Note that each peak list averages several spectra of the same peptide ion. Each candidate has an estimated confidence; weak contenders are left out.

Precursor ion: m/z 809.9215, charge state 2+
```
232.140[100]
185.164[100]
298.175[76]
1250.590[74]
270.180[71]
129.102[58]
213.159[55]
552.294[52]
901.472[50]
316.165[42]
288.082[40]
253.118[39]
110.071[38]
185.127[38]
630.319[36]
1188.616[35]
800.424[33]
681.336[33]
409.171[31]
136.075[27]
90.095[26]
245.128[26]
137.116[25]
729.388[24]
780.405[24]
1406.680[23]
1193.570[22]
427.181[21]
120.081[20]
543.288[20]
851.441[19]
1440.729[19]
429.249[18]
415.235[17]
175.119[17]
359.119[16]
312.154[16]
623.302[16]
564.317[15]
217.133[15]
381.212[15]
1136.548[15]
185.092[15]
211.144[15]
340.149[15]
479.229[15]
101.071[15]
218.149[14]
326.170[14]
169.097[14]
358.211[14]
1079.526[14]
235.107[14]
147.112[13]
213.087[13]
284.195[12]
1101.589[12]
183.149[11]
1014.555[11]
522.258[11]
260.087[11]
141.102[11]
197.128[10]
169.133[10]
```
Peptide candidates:
1. VIGVGGGGGNAVEHMVR[+10.0083] 99%
Formula: C61[13C]6H113N19[15N]4O21S; Calculated monoisotopic mass: 1617.8285 Da; Backbone bonds with an ion: 13 of 16; Residues whose order the peaks leave open: V1-I2, G8-N10
Annotation:
mz,ion
110.071,imm. H
185.127,y1+
185.164,a2+
213.159,b2+
270.180,b3+
284.195,y2+
415.235,y3+
552.294,y4+
681.336,y5+
780.405,y6+
851.441,y7+
1079.526,y10+
1136.548,y11+
1193.570,y12+
1250.590,y13+
1406.680,y15+

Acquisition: Biological source: Escherichia coli. Peptide fragmentation: HCD.